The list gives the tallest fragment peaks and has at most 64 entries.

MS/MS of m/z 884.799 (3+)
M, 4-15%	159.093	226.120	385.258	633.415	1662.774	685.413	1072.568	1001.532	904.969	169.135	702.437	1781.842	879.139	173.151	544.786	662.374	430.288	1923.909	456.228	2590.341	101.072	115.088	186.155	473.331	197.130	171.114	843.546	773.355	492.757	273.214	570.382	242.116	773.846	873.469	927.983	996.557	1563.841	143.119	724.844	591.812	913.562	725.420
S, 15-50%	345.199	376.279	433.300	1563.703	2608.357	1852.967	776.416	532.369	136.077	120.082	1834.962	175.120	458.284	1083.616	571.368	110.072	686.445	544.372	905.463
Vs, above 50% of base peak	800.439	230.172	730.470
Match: [+229.1629]-DLINDPVWNNDVFLPTVGK[+229.1629] with a potassium ion in place of a proton (+37.956 Da); the site is not settled (confidence 90%)
Protein match: Malate dehydrogenase (mdh, Q0K8F5)
Fragment ions:
m/z 120.082: Imm-F
m/z 159.093: Imm-W
m/z 169.135: PV-CO internal
m/z 197.130: PV internal
m/z 230.172: cleaved tag
m/z 345.199: b1+
m/z 376.279: y1+
m/z 430.288: a2+
m/z 433.300: y2+
m/z 458.284: b2+
m/z 532.369: y3+
m/z 571.368: b3+
m/z 633.415: y4+
m/z 685.413: b4+
m/z 730.470: y5+
m/z 800.439: b5+
m/z 843.546: y6+
m/z 996.557: b7+
m/z 1563.703: b11+
m/z 1662.774: b12+
m/z 1834.962: y14-H2O+
m/z 1852.967: y14+

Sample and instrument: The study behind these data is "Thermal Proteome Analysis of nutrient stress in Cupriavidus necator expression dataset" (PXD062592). The biological material was derived from Cupriavidus necator H16. The sample: strain: H16; material: cells. Peptides were produced with trypsin as the protease. Mass spectrometer: Q Exactive. Multiply charged fragments may be listed at their singly charged m/z, since the data were charge-deconvoluted.